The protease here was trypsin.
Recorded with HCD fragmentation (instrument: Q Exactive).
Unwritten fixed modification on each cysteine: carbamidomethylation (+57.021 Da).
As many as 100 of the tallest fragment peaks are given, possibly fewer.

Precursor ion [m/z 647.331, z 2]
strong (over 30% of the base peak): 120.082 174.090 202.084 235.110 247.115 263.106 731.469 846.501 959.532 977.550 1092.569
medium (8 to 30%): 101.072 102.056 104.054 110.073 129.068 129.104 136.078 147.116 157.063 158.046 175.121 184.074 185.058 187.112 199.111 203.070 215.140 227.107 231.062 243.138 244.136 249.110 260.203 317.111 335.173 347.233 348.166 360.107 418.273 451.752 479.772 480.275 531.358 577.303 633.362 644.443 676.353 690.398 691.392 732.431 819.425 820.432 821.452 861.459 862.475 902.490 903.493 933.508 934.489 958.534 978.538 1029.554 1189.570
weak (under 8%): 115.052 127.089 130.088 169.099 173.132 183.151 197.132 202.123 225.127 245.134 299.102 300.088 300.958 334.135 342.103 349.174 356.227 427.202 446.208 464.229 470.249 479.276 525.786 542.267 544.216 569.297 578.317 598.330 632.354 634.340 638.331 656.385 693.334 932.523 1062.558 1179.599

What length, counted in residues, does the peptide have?
Peptide length = 12 residues.

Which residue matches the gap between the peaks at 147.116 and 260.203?
Peak-to-peak difference 113.087; matches leucine or isoleucine (L/I), residue mass 113.084.

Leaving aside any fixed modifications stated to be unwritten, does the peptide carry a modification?
No, none.

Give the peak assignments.
147.116 [y1 +K] | 260.203 [y2 +L] | 347.233 [y3 +S] | 418.273 [y4 +A] | 531.358 [y5 +L] | 644.443 [y6 +I] | 731.469 [y7 +S] | 846.501 [y8 +D] | 977.550 [y9 +M] | 1092.569 [y10 +D] | 1179.599 [y11 +S] | 202.084 [b2 +NS] | 317.111 [b3 +D] | 129.104 [y1-H2O] | 130.088 [y1-NH3] | 959.532 [y9-H2O] | 480.275 [y9-H2O^2] | 184.074 [b2-H2O] | 185.058 [b2-NH3] | 299.102 [b3-H2O] | 300.088 [b3-NH3] | 174.090 [a2] | 638.331 [p-H2O^2] | 104.054 [imm M]

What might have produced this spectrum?
NSDMDSILASLK
ID confidence: very strong, 99%

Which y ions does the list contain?
y1, y2, y3, y4, y5, y6, y7, y8, y9, y10 and y11.

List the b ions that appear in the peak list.
b2 and b3.

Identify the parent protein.
Trifunctional enzyme subunit alpha, mitochondrial (HADHA, P40939), residues 649 to 660.

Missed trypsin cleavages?
The peptide contains none.